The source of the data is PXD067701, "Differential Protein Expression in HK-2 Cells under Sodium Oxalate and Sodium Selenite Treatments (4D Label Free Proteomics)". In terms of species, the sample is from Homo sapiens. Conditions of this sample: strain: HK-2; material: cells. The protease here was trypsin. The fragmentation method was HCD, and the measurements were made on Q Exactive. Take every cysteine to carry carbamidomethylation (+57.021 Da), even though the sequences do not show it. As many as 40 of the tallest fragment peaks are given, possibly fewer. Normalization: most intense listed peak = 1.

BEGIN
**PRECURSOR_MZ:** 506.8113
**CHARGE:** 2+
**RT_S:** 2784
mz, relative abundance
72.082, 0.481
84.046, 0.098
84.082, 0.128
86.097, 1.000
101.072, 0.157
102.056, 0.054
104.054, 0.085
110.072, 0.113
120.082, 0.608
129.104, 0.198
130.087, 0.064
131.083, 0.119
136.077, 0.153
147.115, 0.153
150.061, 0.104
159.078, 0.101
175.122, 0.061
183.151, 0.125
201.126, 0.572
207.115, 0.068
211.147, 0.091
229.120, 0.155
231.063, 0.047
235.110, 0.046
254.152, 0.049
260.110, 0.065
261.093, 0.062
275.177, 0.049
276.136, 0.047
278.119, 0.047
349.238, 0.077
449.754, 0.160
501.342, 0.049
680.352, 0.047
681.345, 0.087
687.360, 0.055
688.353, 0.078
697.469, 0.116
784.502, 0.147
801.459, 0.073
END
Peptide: DISPVLLQK [very high, 98%]
Share of listed intensity explained: 58%; Cleavage: one end was not made by the enzyme
Matched peaks: imm V = 72.082, imm Q-17 = 84.046, imm K-17 = 84.082, imm L/I = 86.097, imm Q = 101.072, y1-18 = 129.104, y1-17 = 130.087, y1 = 147.115, a2 = 201.126, b2 = 229.120, y2 = 275.177, y6^2 = 349.238, y4 = 501.342, y6 = 697.469, y7 = 784.502